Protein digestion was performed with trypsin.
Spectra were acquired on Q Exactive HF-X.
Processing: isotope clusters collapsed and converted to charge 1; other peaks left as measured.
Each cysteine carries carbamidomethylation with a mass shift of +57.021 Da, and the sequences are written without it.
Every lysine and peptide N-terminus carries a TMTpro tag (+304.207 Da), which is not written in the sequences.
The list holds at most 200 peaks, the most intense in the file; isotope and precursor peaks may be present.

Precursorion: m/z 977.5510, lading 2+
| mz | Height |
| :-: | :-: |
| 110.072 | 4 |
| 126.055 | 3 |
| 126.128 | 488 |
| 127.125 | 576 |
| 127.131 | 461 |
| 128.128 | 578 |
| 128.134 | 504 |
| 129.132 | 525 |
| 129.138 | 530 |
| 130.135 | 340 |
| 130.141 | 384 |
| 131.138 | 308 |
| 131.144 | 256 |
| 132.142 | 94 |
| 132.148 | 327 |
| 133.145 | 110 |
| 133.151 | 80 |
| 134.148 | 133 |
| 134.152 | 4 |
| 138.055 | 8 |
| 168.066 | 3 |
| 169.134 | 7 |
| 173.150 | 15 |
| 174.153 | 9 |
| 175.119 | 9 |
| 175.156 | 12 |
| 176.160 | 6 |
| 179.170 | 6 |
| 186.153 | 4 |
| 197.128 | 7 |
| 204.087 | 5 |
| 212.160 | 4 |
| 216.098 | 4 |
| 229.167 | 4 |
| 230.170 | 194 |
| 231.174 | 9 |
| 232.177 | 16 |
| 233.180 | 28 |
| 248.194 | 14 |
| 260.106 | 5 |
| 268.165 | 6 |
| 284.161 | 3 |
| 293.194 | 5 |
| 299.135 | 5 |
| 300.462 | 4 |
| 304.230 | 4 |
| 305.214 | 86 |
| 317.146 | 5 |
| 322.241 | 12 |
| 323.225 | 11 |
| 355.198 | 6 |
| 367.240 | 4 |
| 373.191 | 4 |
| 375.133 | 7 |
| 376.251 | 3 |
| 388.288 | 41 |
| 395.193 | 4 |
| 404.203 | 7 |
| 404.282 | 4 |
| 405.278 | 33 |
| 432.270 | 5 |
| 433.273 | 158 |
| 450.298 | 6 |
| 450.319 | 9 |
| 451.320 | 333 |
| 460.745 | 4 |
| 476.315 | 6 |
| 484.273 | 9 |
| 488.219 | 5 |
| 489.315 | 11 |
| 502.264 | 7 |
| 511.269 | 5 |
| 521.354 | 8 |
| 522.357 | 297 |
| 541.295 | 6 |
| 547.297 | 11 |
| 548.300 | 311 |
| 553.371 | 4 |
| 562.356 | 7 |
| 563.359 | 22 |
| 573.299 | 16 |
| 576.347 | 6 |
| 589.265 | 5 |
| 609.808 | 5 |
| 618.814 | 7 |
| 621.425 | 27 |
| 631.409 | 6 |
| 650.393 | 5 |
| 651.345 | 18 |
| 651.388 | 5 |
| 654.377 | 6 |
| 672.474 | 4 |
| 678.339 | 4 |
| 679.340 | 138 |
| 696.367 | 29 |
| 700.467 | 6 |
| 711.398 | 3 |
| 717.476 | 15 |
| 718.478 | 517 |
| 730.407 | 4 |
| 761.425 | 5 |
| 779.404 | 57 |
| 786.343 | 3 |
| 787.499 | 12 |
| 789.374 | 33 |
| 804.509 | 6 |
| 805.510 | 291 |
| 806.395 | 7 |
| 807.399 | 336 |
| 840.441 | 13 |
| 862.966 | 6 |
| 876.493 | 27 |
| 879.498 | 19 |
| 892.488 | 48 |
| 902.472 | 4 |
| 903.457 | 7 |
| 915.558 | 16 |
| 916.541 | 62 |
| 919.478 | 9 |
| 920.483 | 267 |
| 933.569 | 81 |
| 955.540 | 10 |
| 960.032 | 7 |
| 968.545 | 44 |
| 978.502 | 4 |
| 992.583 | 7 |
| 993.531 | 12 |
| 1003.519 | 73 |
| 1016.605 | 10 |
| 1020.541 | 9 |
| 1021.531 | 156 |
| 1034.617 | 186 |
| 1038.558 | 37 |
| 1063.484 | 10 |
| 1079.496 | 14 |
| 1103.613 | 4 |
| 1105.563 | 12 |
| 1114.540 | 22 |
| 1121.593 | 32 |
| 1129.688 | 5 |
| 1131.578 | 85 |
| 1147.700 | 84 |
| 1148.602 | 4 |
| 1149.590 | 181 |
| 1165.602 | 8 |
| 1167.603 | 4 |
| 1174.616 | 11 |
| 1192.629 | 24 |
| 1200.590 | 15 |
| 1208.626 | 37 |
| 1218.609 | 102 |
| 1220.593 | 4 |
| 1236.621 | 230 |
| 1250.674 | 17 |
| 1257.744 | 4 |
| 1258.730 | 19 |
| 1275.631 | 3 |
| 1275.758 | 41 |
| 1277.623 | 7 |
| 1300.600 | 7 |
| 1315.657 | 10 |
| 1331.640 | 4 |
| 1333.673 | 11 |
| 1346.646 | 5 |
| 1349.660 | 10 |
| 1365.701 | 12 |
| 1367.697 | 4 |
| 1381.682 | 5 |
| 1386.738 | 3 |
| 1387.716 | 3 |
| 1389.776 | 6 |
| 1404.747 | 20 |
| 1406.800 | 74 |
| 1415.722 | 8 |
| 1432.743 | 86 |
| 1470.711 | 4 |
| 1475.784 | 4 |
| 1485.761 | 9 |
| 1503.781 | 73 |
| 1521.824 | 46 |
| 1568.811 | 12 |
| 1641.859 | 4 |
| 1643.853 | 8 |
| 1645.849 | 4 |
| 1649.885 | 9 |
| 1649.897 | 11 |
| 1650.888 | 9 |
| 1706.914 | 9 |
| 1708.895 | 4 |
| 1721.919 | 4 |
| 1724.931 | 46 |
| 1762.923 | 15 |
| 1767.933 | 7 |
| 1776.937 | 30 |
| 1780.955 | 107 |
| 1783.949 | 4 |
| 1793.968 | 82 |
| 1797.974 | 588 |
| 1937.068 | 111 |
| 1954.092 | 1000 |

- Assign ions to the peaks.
  451.320 [y1]; 522.357 [y2]; 621.425 [y3]; 718.478 [y4]; 805.510 [y5]; 933.569 [y6]; 1034.617 [y7]; 1147.700 [y8]; 1275.758 [y9]; 1406.800 [y10]; 1521.824 [y11]; 433.273 [b1]; 548.300 [b2]; 679.340 [b3]; 807.399 [b4]; 920.483 [b5]; 1021.531 [b6]; 1149.590 [b7]; 1236.621 [b8]; 1333.673 [b9]; 1432.743 [b10]; 1503.781 [b11]; 700.467 [y4-H2O]; 787.499 [y5-H2O]; 915.558 [y6-H2O]; 916.541 [y6-NH3]; 1016.605 [y7-H2O]; 1129.688 [y8-H2O]; 1257.744 [y9-H2O]; 1258.730 [y9-NH3]; 1389.776 [y10-NH3]; 902.472 [b5-H2O]; 903.457 [b5-NH3]; 1003.519 [b6-H2O]; 1131.578 [b7-H2O]; 1218.609 [b8-H2O]; 1315.657 [b9-H2O]; 1415.722 [b10-NH3]; 1485.761 [b11-H2O]; 405.278 [a1]; 651.345 [a3]; 779.404 [a4]; 892.488 [a5]; 993.531 [a6]; 1121.593 [a7]; 1208.626 [a8]; 1404.747 [a10]; 1475.784 [a11]; 968.545 [p-H2O 2+]; 1954.092 [p]; 169.134 [internal PV-CO]; 197.128 [internal PV]; 216.098 [internal QS]; 260.106 [internal MQ]; 268.165 [internal PVA]; 284.161 [internal SPV]; 299.135 [internal TQS-H2O]; 317.146 [internal TQS]; 355.198 [internal SPVA]; 373.191 [internal MQL]; 375.133 [internal DMQ]; 488.219 [internal DMQL]; 305.214 [intact tag]; 126.128 [reporter ion]; 127.125 [reporter ion]; 127.131 [reporter ion]; 128.128 [reporter ion]; 128.134 [reporter ion]; 129.132 [reporter ion]; 129.138 [reporter ion]; 130.135 [reporter ion]; 130.141 [reporter ion]; 131.138 [reporter ion]; 131.144 [reporter ion]; 132.142 [reporter ion]; 132.148 [reporter ion]; 133.145 [reporter ion]; 133.151 [reporter ion]; 134.148 [reporter ion]; 134.152 [reporter ion]

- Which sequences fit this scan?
  QDMQLTQSPVAK 0.99

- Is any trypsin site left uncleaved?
  It has none.

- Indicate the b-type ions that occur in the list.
  b1, b2, b3, b4, b5, b6, b7, b8, b9, b10 and b11.

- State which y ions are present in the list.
  y1, y2, y3, y4, y5, y6, y7, y8, y9, y10 and y11.

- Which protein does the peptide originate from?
  A-kinase anchor protein 2 isoform X4 (LOC103057419, A0A9F2PND9), residues 1186 to 1197.